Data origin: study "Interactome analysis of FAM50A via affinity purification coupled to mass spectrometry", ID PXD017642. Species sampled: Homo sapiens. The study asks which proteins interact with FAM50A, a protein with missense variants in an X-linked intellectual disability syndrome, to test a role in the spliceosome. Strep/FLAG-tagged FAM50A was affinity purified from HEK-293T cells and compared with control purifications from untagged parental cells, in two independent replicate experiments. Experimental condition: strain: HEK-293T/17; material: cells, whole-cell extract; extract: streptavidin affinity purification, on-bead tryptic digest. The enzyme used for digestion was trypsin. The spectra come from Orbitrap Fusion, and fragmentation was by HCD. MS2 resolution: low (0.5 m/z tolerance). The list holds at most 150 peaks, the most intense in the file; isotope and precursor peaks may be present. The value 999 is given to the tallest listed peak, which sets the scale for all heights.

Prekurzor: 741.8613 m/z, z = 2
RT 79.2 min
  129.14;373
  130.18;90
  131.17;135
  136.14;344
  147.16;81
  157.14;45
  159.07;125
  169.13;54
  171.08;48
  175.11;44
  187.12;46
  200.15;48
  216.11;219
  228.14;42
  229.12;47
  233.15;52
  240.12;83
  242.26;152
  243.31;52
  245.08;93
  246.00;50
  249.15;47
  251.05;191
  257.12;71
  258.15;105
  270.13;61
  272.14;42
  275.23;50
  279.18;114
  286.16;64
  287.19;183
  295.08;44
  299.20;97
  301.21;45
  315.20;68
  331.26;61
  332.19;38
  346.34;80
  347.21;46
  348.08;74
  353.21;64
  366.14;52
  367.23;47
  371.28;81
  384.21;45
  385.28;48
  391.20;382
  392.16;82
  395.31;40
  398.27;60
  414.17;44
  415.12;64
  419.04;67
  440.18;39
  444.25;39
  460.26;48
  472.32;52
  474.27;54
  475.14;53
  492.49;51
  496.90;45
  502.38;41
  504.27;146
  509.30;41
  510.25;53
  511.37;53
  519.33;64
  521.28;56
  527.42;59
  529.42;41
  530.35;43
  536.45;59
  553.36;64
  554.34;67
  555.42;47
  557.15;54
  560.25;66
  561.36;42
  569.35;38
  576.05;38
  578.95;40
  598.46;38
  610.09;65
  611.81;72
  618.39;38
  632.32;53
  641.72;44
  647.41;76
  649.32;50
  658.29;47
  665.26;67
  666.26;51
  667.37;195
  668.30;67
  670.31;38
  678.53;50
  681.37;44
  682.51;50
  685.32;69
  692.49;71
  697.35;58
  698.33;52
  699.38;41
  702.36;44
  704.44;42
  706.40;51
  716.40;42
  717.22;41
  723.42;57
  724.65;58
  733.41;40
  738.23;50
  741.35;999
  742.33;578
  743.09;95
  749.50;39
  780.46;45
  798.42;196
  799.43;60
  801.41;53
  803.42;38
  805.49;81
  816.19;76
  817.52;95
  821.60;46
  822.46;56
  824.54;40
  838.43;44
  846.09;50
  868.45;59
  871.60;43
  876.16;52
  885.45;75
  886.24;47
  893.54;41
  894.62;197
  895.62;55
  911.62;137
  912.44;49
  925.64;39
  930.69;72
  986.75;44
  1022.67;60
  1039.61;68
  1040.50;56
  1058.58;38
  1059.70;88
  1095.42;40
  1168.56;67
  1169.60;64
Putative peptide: SAGVEQLMYIKED (very strong, 99%)
Precursor mass error: +0.6 ppm
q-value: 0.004
From protein: Protein FAM50A (FAM50A, Q14320)
Protein positions: 243-255
Observed mass: 1481.708 Da
Termini: one end was not made by the enzyme
Order taken from the database: S1-A2, K11-D13
Annotation: 391.20: y3, 504.27: y4, 667.37: y5, 798.42: y6, 911.62: y7, 1039.61: y8, 1168.56: y9, 159.07: b2, 216.11: b3, 315.20: b4, 444.25: b5, 685.32: b7, 245.08: y2-H2O, 649.32: y5-H2O, 131.17: a2, 287.19: a4, 136.14: imm Y, 392.16: y3+i, 912.44: y7+i, 1040.50: y8+i